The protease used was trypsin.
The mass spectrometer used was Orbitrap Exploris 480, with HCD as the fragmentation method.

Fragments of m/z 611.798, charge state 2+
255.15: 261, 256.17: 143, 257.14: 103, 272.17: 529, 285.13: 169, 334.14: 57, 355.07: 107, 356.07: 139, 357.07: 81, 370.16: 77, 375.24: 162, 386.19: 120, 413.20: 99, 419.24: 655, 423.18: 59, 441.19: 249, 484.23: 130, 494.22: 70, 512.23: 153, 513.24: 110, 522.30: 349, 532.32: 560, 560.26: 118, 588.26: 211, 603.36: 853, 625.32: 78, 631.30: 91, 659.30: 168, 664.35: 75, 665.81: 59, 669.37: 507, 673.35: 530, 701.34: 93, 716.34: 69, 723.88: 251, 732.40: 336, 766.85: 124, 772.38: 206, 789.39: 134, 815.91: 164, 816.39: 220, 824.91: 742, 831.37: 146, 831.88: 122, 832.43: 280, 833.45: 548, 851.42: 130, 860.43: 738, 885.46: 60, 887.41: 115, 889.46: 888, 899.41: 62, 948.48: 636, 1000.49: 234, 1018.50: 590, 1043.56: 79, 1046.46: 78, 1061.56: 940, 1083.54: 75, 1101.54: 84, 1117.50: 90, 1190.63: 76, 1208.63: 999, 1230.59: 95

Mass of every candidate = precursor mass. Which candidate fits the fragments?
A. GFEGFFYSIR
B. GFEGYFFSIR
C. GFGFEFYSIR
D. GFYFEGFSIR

The answer is B.

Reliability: very high, 99%
Matched peaks: 334.14 = b(3); 375.24 = y(3); 522.30 = y(4); 669.37 = y(5); 832.43 = y(6); 889.46 = y(7); 1000.49 = y(8)-H2O; 1018.50 = y(8)